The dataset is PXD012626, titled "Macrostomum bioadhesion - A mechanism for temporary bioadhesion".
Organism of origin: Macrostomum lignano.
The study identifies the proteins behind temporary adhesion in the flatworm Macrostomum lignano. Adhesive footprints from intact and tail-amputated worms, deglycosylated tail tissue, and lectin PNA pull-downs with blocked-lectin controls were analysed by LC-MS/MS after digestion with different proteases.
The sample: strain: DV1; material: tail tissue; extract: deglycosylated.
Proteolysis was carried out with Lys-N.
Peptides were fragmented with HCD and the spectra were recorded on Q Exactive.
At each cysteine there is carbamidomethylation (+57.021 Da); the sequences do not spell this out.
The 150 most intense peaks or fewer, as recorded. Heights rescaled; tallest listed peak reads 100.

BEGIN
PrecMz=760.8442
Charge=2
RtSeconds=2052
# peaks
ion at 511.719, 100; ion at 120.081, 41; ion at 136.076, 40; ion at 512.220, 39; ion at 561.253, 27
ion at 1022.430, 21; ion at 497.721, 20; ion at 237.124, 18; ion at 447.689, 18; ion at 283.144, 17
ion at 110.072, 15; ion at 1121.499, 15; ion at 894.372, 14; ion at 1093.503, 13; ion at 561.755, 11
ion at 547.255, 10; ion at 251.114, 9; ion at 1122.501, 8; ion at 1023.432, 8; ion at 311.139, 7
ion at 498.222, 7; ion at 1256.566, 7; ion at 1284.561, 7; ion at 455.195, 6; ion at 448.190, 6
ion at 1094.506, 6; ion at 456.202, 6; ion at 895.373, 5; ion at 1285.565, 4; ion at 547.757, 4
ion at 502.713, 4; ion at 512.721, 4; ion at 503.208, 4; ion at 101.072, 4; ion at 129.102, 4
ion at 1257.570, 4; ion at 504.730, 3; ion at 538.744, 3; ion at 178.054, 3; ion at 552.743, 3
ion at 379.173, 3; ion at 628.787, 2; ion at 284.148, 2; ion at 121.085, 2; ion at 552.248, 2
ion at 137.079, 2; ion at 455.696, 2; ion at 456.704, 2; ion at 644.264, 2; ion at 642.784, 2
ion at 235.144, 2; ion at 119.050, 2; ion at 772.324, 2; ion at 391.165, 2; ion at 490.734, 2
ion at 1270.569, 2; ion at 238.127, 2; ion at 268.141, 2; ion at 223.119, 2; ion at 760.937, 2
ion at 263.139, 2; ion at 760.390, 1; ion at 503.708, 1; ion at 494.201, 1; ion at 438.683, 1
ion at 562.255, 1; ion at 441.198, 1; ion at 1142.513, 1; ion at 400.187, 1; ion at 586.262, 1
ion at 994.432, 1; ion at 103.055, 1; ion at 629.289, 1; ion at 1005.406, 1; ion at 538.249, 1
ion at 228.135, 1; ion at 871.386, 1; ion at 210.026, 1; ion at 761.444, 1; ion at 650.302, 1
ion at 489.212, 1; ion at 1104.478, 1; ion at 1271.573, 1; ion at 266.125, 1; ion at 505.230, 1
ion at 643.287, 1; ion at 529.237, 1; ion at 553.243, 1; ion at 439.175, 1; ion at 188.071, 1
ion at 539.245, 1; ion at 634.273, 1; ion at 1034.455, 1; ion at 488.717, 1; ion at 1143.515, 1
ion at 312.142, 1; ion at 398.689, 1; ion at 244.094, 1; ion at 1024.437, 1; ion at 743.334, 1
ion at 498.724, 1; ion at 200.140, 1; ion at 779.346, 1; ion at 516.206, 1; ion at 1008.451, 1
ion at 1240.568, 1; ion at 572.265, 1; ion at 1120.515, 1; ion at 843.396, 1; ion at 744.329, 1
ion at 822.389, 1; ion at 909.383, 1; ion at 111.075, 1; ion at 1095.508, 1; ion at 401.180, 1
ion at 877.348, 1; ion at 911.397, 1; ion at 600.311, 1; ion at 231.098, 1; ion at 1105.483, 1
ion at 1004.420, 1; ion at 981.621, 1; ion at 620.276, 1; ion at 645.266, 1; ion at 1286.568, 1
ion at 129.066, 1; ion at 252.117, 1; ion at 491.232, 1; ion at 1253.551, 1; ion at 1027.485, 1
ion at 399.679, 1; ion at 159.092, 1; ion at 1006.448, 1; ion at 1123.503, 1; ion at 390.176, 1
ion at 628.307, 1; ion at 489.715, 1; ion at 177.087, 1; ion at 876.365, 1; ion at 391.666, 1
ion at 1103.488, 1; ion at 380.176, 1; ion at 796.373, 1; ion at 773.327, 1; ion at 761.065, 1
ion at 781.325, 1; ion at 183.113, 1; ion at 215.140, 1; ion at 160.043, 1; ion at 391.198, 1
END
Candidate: (+42.01)-AHQDREDQVYFA - 99%
Elemental formula: C66H93N19O23 | Calculated monoisotopic mass: 1519.6692 Da | Precursor error: +3.1 ppm | Cleavages seen: 9 of 11 | Source protein: Uncharacterized protein (BOX15_Mlig021321g1, A0A267E929) | Organism: Macrostomum lignano | Order taken from the database: A1-H2, F11-A12
Ions assigned: 237.12 (y2); 400.19 (y3); 871.39 (y7); 1027.49 (y8); 1142.51 (y9); 1270.57 (y10); 251.11 (b2); 379.17 (b3); 494.20 (b4); 650.30 (b5); 779.35 (b6); 390.18 (b6++); 894.37 (b7); 447.69 (b7++); 1022.43 (b8); 511.72 (b8++); 1121.50 (b9); 561.25 (b9++); 1284.56 (b10); 642.78 (b10++); 1253.55 (y10-NH3); 876.37 (b7-H2O); 877.35 (b7-NH3); 438.68 (b7-H2O++); 439.18 (b7-NH3++); 1004.42 (b8-H2O); 1005.41 (b8-NH3); 502.71 (b8-H2O++); 503.21 (b8-NH3++); 1103.49 (b9-H2O); 1104.48 (b9-NH3); 552.25 (b9-H2O++); 552.74 (b9-NH3++); 634.27 (b10-NH3++); 223.12 (a2); 994.43 (a8); 1093.50 (a9); 1256.57 (a10); 200.14 (QV-CO internal); 228.14 (QV internal); 235.14 (VY-CO internal); 244.09 (QD internal); 263.14 (VY internal); 266.13 (HQ internal); 283.14 (YF-CO internal); 311.14 (YF internal); 391.20 (QVY internal); 401.18 (DRE internal); 516.21 (DRED internal); 529.24 (QDRE internal); 101.07 (immonium Q); 110.07 (immonium H); 120.08 (immonium F); 136.08 (immonium Y); 111.08 (immonium H M+1); 121.09 (immonium F M+1); 137.08 (immonium Y M+1); 238.13 (y2 M+1); 252.12 (b2 M+1); 284.15 (YF-CO internal M+1); 312.14 (YF internal M+1); 380.18 (b3 M+1); 448.19 (b7++ M+1); 503.71 (b8-NH3++ M+1); 512.22 (b8++ M+1); 512.72 (b8++ M+2); 553.24 (b9-NH3++ M+1); 561.76 (b9++ M+1); 562.26 (b9++ M+2); 643.29 (b10++ M+1); 895.37 (b7 M+1); 1023.43 (b8 M+1); 1024.44 (b8 M+2); 1094.51 (a9 M+1); 1095.51 (a9 M+2); 1105.48 (b9-NH3 M+1); 1122.50 (b9 M+1); 1123.50 (b9 M+2); 1143.52 (y9 M+1); 1257.57 (a10 M+1); 1271.57 (y10 M+1); 1285.57 (b10 M+1); 1286.57 (b10 M+2)